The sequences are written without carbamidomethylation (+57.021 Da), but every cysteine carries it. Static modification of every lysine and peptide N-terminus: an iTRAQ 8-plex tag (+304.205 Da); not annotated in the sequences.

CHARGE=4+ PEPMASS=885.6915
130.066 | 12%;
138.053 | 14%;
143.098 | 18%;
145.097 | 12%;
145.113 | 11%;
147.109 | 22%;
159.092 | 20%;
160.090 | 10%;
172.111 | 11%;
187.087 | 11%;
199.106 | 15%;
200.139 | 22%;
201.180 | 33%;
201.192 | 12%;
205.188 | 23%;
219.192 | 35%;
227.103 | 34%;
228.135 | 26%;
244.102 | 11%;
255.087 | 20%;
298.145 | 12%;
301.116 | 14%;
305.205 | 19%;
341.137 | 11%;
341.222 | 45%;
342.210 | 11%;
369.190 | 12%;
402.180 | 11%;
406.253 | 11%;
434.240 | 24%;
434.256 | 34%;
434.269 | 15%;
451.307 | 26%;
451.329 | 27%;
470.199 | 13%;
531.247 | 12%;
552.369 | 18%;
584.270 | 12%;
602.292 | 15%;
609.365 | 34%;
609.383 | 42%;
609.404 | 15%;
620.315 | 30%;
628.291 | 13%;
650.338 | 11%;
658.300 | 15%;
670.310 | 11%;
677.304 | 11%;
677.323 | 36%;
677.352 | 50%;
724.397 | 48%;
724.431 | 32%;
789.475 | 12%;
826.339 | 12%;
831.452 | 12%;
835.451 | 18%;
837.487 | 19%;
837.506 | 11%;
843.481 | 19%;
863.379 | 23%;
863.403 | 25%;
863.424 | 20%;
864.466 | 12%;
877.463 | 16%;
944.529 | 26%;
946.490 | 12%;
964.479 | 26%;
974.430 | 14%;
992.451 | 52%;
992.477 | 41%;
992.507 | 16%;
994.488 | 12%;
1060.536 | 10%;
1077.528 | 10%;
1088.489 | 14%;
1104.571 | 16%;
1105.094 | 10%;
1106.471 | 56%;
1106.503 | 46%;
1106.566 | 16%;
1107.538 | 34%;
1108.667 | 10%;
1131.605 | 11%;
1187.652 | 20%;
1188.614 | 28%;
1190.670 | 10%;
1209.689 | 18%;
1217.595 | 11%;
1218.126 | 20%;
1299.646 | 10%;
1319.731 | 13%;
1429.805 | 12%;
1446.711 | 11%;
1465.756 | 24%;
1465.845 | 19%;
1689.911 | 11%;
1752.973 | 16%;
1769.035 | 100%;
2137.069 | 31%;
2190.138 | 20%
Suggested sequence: EGEGWENPEAGDEVQVHYTGTLLDGTK [secure]
PTMs: only the fixed ones; Matched intensity: 22%; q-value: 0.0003; Precursor neutral mass: 3538.737 Da
Peaks accounted for: 992.451: b6 | 677.352: b4 | 1106.503: b7 | 609.383: y3 | 434.256: b1 | 2137.069: y17 | 620.315: b3 | 2190.138: y18-H2O | 863.424: b5 | 159.092: Imm-W | 552.369: y2 | 1209.689: y9 | 1104.571: y18(2+) | 1088.489: b7-H2O | 406.253: a1 | 837.506: y5 | 1060.536: y17-NH3(2+) | 1108.667: y8

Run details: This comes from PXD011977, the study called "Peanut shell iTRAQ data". The sample was sourced from Arachis hypogaea. Sample details: run type: fraction series; material: shell; extract: high-pH reversed-phase peptide fraction; itraq channels: mixed treatment conditions. Proteins were cut into peptides with trypsin. Mass spectrometer: TripleTOF 5600.